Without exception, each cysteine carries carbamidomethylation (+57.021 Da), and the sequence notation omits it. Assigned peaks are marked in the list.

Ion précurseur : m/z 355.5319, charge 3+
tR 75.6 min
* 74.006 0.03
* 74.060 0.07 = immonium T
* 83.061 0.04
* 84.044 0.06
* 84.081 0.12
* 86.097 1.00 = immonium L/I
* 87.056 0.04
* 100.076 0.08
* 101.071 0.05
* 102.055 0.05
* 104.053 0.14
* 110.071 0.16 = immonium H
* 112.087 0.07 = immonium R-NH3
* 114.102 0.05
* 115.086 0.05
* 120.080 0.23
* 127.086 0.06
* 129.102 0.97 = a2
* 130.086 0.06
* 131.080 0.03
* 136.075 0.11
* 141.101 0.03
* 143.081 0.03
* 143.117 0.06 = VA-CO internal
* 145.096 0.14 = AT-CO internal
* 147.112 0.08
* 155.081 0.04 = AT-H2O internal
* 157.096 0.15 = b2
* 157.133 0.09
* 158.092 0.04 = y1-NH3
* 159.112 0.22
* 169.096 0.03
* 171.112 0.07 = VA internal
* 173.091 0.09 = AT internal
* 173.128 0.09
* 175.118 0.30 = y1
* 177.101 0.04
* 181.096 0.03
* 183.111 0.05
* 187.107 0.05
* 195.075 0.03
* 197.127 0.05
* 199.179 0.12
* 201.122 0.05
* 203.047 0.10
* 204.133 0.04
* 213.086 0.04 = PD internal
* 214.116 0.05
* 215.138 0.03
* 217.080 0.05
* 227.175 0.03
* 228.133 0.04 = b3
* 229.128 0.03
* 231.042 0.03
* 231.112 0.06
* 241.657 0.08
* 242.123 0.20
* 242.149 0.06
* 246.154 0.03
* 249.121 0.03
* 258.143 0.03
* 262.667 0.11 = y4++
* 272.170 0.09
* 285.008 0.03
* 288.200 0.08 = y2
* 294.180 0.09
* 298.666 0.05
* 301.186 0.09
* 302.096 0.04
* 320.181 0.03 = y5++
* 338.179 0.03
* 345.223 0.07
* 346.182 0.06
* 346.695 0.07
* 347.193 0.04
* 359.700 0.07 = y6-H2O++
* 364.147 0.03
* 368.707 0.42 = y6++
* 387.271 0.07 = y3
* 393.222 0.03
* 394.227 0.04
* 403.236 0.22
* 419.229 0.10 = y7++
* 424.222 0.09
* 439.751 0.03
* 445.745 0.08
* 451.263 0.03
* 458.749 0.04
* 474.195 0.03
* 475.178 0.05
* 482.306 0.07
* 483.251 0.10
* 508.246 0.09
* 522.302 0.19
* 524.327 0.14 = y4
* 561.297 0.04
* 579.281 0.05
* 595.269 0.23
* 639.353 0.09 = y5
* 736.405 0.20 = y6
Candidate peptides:
#1 GVATPDHVIR [0.99]
Modifications: none | Elemental formula: C46H77N15O14 | Bonds covered: 8 of 9 | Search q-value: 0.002 | Measured neutral mass: 1063.574 Da | Stretches of unproven order: G1-V2

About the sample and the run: The study examines how naturally resistant marine Synechococcus cyanobacteria resist infection by specialist and generalist cyanophages, and whether resistance acts outside the cell (blocking entry) or inside it (arrest during infection). Proteomics was run on cyanobacterial cultures infected with cyanophages, plus an uninfected culture. The enzyme used for digestion was trypsin. Instrument and fragmentation method: Q Exactive, HCD.